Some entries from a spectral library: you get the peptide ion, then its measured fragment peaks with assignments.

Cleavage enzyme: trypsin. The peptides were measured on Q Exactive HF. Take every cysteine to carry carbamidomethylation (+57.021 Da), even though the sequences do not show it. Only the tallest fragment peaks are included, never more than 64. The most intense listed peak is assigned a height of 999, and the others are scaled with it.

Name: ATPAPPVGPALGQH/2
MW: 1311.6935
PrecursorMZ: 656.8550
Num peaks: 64
94.278 23
100.076 29
110.071 151 Imm-H
115.087 90
120.081 71
127.087 31
129.102 111
130.087 26
136.076 123
141.102 188 int. PA-CO
145.097 84 a2
147.112 39
155.082 33 b2-H2O
156.077 369 y1
158.092 20
169.097 290 int. PA
169.134 103 int. PV-CO
171.113 120 int. LG
173.092 74 b2
175.120 154
187.107 127
197.129 25 int. PV
199.107 41 int. TP
201.123 21
211.130 98
215.102 83
226.118 26 int. GPA
235.108 21
240.134 28
252.134 198 b3-H2O
254.148 28 int. PVG
265.119 27
270.143 98 b3
294.179 37 int. PPV
351.203 24 int. PPVG
395.166 23
438.238 211 b5
454.239 32 y4
463.767 22
477.760 36
478.255 35 y10-NH3(2+)
486.767 999 y10(2+)
517.307 97
519.293 24 int. PAPPVG
577.183 31
604.386 24
622.328 72 y6
632.369 72
668.268 19
676.314 33
679.354 201 y7
682.237 21
689.399 23
699.260 30
720.408 24
724.301 28
737.489 77
751.256 18
778.424 38 y8
796.281 68
817.457 137
818.450 41
875.476 195 y9
972.527 373 y10
Confidence in the match: firm